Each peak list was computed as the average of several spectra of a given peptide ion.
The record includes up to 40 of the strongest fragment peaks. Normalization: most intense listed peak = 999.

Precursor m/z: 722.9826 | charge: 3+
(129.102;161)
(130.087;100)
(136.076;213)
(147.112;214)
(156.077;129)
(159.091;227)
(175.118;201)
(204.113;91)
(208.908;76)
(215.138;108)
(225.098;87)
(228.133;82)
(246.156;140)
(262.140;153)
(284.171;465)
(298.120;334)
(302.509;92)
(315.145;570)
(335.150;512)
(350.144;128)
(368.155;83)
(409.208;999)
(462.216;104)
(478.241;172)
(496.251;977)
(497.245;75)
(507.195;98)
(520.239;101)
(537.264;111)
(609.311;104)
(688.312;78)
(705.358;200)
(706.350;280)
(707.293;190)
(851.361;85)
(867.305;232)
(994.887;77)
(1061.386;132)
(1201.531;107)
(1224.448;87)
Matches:
- LTN[+0.9840]HSLYLYGHC[+57.0215]AEGDC[+57.0215]R 90%
Molecular formula: C91H135N27O31S2
Calculated monoisotopic mass: 2165.9259 Da
Explained intensity: 20%
Species: Escherichia coli
Ion assignments:
m/z 175.118: y1
m/z 335.150: y2
m/z 507.195: y4
m/z 867.305: y7
m/z 1061.386: y9
m/z 1224.448: y10
m/z 215.138: b2
m/z 497.245: int(YLYG)
m/z 136.076: Y immonium

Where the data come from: The sample material stems from Escherichia coli. Fragmentation technique: HCD.